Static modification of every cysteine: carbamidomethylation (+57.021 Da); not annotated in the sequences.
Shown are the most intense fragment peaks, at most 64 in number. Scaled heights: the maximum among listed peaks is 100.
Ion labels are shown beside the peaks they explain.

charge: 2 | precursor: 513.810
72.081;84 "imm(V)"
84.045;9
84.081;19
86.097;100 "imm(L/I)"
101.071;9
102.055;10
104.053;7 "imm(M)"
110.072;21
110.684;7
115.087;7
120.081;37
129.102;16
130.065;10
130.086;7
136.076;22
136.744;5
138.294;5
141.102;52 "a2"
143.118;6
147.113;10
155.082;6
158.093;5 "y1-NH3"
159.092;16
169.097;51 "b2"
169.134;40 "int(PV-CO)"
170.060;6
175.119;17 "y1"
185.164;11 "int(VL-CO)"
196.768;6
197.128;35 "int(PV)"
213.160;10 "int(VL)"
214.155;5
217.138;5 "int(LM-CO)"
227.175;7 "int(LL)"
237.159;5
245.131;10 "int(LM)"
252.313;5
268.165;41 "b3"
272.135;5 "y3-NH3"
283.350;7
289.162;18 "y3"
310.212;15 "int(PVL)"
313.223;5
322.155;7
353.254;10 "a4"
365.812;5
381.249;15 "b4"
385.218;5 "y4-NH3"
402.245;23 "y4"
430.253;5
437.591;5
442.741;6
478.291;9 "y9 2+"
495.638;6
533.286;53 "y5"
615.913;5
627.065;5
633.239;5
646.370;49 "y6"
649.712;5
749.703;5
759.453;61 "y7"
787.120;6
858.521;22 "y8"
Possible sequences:
* APVLLMLGGR: 0.99
Elemental formula: C46H83N13O11S; Monoisotopic mass: 1025.6056 Da; Precursor neutral mass: 1025.605 Da; Order not shown by the fragments: none

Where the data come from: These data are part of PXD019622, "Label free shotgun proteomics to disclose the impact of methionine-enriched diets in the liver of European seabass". Source species: Dicentrarchus labrax. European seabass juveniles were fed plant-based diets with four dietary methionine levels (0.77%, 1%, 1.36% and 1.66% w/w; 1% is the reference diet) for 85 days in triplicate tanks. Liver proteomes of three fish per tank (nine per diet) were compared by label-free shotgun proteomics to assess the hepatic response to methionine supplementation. Sample conditions: material: liver; time: 85 days of feeding. Digested with trypsin. Instrument of acquisition: Q Exactive.